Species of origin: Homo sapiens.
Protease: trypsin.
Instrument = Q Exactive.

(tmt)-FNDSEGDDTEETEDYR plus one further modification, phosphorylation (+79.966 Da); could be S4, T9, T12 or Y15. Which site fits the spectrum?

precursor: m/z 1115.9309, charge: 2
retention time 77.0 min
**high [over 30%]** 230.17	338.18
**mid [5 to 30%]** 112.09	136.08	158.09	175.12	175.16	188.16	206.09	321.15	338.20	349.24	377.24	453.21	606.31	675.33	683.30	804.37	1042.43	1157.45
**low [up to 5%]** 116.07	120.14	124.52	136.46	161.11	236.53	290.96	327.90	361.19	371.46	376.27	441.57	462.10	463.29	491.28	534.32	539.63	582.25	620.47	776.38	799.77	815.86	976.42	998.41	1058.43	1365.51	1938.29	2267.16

The site is S4: (tmt)-FNDS(ph)EGDDTEETEDYR. When tested against y8 at 1042.43 and y9 at 1157.45, the placement at S4 holds and the placement at T9 does not. What is seen for y5 at 683.30, y8 at 1042.43 and y9 at 1157.45 fits S4 and does not fit T12. Evidence: y2 at 338.18, y8 at 1042.43 and y9 at 1157.45. Fits S4. Does not fit Y15.

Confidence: confident
Peak labels:
mz,ion
112.09,immonium R-NH3
136.08,immonium Y
158.09,y1-NH3
175.12,y1
230.17,cleaved tag
321.15,y2-NH3
338.18,y2
349.24,a1
377.24,b1
453.21,y3
463.29,a2
491.28,b2
582.25,y4
606.31,b3
675.33,b4-H3PO4
683.30,y5
804.37,b5-H3PO4
976.42,b7-H3PO4
1042.43,y8
1157.45,y9